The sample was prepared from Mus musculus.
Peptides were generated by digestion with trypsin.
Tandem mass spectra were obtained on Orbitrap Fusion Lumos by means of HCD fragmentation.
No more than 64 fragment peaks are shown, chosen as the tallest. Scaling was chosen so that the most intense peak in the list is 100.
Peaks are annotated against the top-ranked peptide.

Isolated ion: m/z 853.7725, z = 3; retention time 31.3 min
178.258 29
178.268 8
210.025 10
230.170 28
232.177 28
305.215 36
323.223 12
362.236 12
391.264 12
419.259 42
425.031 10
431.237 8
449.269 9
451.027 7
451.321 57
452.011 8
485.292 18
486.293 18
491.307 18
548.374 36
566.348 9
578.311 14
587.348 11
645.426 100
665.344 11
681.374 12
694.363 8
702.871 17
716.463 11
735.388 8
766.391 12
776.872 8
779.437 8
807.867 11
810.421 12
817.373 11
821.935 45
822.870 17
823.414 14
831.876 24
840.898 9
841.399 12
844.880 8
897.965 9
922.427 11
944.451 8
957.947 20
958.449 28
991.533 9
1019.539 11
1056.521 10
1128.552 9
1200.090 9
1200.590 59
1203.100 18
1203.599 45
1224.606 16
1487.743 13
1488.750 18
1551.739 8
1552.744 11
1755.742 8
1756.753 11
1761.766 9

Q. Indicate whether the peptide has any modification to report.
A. Yes, namely a TMTpro tag on the N-terminus, carbamidomethylation on C10 and a TMTpro tag on K18.

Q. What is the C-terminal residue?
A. Lysine, K.

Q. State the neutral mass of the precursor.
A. That works out to 2558.296 Da: (m/z − 1.00728) × 3.

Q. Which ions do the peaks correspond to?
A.
451.321  y1
548.374  y2
645.426  y3
716.463  y4
362.236  b1
449.269  b2
578.311  b3
665.344  b4
766.391  b5
823.414  b6
1019.539  b8
1551.739  b12
840.898  b13 2+
922.427  b14 2+
957.947  b15 2+
991.533  a8
305.215  cleaved tag
841.399  b13 2+ isotope
958.449  b15 2+ isotope
1552.744  b12 isotope

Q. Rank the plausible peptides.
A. (+304.21)-GSESTGPVTC(+57.02)RDEYAPPK(+304.21) (confidence 0.99)

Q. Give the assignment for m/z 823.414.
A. The ion b6 accounts for m/z 823.414: the first 6 residues (GSESTG), charge 1+.

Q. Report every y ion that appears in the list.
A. y1, y2, y3 and y4.